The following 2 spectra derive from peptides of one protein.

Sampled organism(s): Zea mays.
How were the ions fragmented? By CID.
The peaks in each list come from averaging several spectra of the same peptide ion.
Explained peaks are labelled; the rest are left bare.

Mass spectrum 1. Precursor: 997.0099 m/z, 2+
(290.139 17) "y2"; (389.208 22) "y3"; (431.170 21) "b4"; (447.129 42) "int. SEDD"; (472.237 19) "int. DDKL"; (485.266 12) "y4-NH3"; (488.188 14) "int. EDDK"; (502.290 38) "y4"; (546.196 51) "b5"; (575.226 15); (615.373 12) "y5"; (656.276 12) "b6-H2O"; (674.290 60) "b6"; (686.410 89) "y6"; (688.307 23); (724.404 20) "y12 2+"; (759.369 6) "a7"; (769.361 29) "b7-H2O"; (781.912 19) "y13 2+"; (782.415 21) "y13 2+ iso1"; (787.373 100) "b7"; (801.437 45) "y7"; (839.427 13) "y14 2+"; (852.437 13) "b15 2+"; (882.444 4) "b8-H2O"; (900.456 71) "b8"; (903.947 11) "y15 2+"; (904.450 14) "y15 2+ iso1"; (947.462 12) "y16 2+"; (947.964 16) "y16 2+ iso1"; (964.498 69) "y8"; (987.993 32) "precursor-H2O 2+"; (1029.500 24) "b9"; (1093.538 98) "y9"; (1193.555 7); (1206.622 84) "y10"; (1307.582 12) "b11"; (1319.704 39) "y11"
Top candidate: VSEDDKLIEYDALLVDR
Estimated confidence: 0.99

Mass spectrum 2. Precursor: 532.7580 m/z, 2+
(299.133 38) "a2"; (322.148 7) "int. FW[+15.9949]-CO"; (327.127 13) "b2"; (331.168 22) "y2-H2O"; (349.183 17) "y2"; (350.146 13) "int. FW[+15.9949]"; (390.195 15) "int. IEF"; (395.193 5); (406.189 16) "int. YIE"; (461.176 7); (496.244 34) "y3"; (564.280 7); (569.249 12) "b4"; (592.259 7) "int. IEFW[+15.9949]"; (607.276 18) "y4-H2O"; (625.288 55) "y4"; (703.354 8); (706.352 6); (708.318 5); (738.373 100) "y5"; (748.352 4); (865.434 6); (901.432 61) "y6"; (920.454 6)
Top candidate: YYIEFW[+15.9949]K
Estimated confidence: 0.99

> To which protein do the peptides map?
Phosphoenolpyruvate carboxylase 1 (PEP1, P04711).

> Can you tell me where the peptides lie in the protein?
VSEDDKLIEYDALLVDR (28-44), YYIEFWK (357-363).

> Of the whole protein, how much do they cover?
Coverage by residue: 24 of 970 (2%).